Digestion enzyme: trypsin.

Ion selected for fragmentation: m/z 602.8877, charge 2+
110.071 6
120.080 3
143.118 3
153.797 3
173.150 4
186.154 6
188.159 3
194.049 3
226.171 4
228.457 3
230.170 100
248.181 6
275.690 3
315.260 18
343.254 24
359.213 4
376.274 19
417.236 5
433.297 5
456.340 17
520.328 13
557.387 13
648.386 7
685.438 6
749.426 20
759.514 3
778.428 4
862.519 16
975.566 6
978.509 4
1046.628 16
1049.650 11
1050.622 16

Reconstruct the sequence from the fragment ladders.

The precursor has m/z 602.8877 and charge 2+, which gives a neutral mass of 1203.761 Da.

y ladder as read from the C-terminus, with water plus a proton (19.018) as the base:
y1 376.274: +357.256 = K(+229.16)
y2 433.297: +57.023 = G
y3 520.328: +87.031 = S
y4 648.386: +128.058 = Q
y5 749.426: +101.040 = T
y6 862.519: +113.093 = L/I
The last y ion falls 342.25 short of MH+, which corresponds to L/I with the terminal +229.16

b series, read from the N-terminus, starting from a proton (1.007):
b1 343.254: +342.247 = L/I with the terminal +229.16
b2 456.340: +113.086 = L/I
b3 557.387: +101.047 = T
b4 685.438: +128.051 = Q
From the end of the b ladder to the whole peptide (MH+, less water): 501.32 = a gap of unknown composition

The sequence assigned to this spectrum is (+229.16)-LLTQSGK(+229.16), and its computed mass is 1203.759 Da. The mass differences alone cannot distinguish L from I.

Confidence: high, 99%
Interpreted peaks: tag ion (230.170) | b1 (343.254) | y5 (749.426) | y1 (376.274) | a1 (315.260) | b2 (456.340) | y6 (862.519) | y3 (520.328) | b3 (557.387) | y4 (648.386) | b4 (685.438) | y2 (433.297)